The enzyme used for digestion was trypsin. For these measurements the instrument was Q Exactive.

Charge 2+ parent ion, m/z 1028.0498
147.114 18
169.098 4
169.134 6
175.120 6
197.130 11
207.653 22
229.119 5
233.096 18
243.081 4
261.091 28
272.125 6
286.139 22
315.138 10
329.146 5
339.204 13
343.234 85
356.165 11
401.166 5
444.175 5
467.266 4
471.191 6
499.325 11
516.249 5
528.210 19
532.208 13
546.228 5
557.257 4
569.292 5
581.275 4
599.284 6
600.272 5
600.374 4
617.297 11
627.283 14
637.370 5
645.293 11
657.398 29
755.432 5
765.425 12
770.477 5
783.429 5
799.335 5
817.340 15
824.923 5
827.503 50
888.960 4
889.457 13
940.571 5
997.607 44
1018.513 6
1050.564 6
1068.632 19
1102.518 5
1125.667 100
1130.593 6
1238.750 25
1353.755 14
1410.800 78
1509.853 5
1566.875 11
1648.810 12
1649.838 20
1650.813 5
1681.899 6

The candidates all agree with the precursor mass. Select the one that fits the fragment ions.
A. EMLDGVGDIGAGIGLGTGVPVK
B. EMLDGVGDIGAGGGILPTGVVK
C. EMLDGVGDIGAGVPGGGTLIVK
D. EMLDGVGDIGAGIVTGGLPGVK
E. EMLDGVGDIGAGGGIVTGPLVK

It's A: EMLDGVGDIGAGIGLGTGVPVK. Matched b and y ions stand at 21 for A, 17 for B, 16 for C, 17 for D and 16 for E.

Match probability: 0.99
Peaks accounted for: 147.11 (y1+), 169.13 (VP-CO internal), 197.13 (VP internal), 229.12 (LD internal), 233.10 (a2+), 243.08 (b2-H2O+), 261.09 (b2+), 272.13 (DGV internal), 286.14 (LDG internal), 329.15 (DGVG internal), 343.23 (y3+), 356.17 (b3-H2O+), 471.19 (b4-H2O+), 499.33 (y5+), 528.21 (b5-H2O+), 546.23 (b5+), 600.37 (y6+), 617.30 (a6+), 627.28 (b6-H2O+), 645.29 (b6+), 657.40 (y7+), 755.43 (y17++), 770.48 (y8+), 799.34 (b8-H2O+), 817.34 (b8+), 827.50 (y9+), 940.57 (y10+), 997.61 (y11+), 1068.63 (y12+), 1125.67 (y13+), 1238.75 (y14+), 1410.80 (y16+), 1509.85 (y17+), 1566.88 (y18+), 1681.90 (y19+)